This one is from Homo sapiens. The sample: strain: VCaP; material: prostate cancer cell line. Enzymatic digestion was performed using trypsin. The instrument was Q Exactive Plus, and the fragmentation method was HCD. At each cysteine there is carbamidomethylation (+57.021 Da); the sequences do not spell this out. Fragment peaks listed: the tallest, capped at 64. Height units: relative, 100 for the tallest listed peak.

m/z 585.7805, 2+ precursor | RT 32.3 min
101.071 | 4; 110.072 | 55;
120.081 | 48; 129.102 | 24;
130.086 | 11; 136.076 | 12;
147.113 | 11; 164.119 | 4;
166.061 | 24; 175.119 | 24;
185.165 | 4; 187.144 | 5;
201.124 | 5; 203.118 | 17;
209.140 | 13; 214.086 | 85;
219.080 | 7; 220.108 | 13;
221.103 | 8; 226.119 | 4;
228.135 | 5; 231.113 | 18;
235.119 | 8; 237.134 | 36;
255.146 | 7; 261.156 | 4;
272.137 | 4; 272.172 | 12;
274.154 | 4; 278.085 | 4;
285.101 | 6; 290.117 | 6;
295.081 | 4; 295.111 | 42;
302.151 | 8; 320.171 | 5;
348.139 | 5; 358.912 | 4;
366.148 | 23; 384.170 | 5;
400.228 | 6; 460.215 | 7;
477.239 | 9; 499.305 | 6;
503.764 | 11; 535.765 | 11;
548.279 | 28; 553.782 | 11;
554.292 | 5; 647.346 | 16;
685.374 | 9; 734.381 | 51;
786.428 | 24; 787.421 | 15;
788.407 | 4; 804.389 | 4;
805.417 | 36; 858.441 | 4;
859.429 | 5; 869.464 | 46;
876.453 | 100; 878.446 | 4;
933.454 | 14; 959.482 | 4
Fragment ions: y1+ at 175.12, y4+ at 477.24, y5+ at 548.28, y6+ at 647.35, y7+ at 734.38, y8+ at 805.42, y9+ at 876.45, b2+ at 295.11, b3+ at 366.15, y2-NH3+ at 272.14, y4-NH3+ at 460.22, y9-H2O+ at 858.44, y9-NH3+ at 859.43, b2-CH4SO+ at 231.11, b3-CH4SO+ at 302.15, b3-H2O+ at 348.14, p-CH4SO++ at 553.78, int. M(+15.99)A at 219.08, int. M(+15.99)AA at 290.12, immonium F at 120.08
Match: FM(+15.99)AASVASTNR
Match probability: 99%
Modifications: oxidation on M2; Molecular formula: C48H79N15O17S; Calculated monoisotopic mass: 1169.5499 Da; Mass error: -3.0 ppm; Explained intensity: 44%; Protein match: Phospholipid-transporting ATPase IC (ATP8B1, O43520); Location: 673-683
Likely also present: VHM(+15.99)TWVQPR (2+), giving b2+ at 237.13, y2+ at 272.17, b3+ at 384.17, y3+ at 400.23, y5+ at 685.37, y6+ at 786.43